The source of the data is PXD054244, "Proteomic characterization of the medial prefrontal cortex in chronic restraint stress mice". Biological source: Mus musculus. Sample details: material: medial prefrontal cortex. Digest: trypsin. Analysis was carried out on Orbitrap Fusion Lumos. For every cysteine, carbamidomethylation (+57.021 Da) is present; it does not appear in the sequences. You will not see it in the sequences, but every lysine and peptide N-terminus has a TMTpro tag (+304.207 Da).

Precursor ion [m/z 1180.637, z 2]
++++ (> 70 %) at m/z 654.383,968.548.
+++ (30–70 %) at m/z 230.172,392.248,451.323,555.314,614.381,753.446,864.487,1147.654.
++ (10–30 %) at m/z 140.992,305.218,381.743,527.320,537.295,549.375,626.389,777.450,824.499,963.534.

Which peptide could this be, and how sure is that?
SYVVAGSTGSPSVSYYK (confidence 99%)

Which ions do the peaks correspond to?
[(305.218, "cleaved tag"), (392.248, "b1+"), (451.323, "y1+"), (527.320, "a2+"), (537.295, "b2-H2O+"), (555.314, "b2+"), (614.381, "y2+"), (626.389, "a3+"), (654.383, "b3+"), (753.446, "b4+"), (777.450, "y3+"), (824.499, "b5+"), (864.487, "y4+"), (963.534, "y5+"), (968.548, "b7+"), (1147.654, "y7+")]